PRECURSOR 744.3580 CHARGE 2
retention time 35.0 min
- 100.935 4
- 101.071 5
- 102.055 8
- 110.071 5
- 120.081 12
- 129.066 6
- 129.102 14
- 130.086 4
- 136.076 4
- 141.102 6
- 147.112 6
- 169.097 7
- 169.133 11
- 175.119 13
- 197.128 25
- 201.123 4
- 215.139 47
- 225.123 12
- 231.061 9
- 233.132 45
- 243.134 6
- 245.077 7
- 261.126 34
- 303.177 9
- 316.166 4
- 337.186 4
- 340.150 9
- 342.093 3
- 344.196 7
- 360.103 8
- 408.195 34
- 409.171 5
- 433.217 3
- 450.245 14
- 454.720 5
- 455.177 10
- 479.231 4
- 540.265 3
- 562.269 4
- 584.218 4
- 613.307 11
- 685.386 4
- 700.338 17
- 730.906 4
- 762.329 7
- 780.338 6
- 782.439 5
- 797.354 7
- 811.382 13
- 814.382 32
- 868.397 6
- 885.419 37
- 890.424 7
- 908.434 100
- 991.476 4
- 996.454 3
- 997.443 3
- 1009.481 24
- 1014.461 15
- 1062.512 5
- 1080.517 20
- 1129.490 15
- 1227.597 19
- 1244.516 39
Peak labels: 147.112: y1; 540.265: y4; 811.382: y7; 908.434: y8; 454.720: y8++; 1009.481: y9; 1080.517: y10; 1227.597: y11; 261.126: b2; 408.195: b3; 479.231: b4; 129.102: y1-H2O; 130.086: y1-NH3; 890.424: y8-H2O; 991.476: y9-H2O; 1062.512: y10-H2O; 197.128: b2-CH4SO; 344.196: b3-CH4SO; 562.269: b5-H2O; 233.132: a2; 102.055: Imm-E; 120.081: Imm-F; 136.076: Imm-Y
First choice: M[Oxidation]LFATPPSSTYEK
Confidence: 0.99
Other candidates: none
Precursor mass error: +0.0 ppm; Explained intensity: 49%; Bond coverage: 7 of 12; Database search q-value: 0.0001; From protein: Regulator of microtubule dynamics protein 1 (RMDN1, Q96DB5); Position in protein: 231-243; Neutral mass: 1486.701 Da
Probably co-isolated: EIDDEANSYFQR, 2+, precursor 743.83. Ions: 175.119: y1; 243.134: b2; 303.177: y2; 450.245: y3; 613.307: y4; 700.338: y5; 814.382: y6; 885.419: y7; 1014.461: y8; 1129.490: y9; 1244.516: y10

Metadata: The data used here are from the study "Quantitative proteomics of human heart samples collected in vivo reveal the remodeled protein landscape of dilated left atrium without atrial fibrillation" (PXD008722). Organism: Homo sapiens. The sample: material: right atrium biopsy; clinical group: mitral valve regurgitation; fraction: 3. Proteins were subjected to digestion with trypsin. Instrument: Q Exactive, HCD.